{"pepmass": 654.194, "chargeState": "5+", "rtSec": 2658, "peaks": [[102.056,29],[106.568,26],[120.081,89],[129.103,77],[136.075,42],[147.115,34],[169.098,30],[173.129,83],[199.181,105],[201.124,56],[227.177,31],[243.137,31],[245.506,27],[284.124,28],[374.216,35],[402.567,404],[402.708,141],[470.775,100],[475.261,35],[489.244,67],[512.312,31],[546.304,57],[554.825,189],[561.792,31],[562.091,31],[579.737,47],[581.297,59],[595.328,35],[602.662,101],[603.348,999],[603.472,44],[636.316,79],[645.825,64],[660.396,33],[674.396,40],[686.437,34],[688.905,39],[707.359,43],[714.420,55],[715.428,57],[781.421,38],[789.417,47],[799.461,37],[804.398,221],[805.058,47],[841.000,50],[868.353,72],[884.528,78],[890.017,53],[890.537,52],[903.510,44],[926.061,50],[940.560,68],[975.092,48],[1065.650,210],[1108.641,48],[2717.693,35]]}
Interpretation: VGELIQRVGLPKFLEVIGLPPAPQMIKAPR (fairly confident, 90%)
Elemental formula: C152H256N40O37S
Calculated mass: 3265.9101 Da
Intensity explained: 57%
Bonds covered: 8 of 29
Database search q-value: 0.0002
Neutral mass: 3265.934 Da
Residues the ladder does not order: V1-I5, Q6-L10, P11-V16, I17-G18, P21-A22, P23-Q24, M25-R30
What each peak is:
102.06 imm E
120.08 imm F
129.10 a2+
169.10 PA internal
199.18 LI-CO internal
227.18 LI internal
243.14 EL internal
402.57 y11+++
470.78 y8++
512.31 b5+
546.30 y10-NH3++
554.83 y10++
603.35 y11++
714.42 PKFLEV internal
715.43 y6+
890.02 b16++
940.56 y8+
975.09 b18++
1065.65 b10+
1108.64 y10+

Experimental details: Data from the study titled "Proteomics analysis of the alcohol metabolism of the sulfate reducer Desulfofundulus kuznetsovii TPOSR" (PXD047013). The biological source of the sample is Desulfofundulus sp. TPOSR. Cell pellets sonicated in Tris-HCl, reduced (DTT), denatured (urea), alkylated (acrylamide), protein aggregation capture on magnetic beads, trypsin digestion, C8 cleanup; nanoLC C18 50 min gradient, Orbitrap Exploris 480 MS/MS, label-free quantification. Experimental condition: strain: TPOSR (DSM 110707); genome: GCF_011393055.1; material: cells; treatment: lactate (20 mM) as electron donor; time: mid-exponential phase. Enzyme: trypsin. Spectra from Orbitrap Exploris 480, fragmentation method HCD.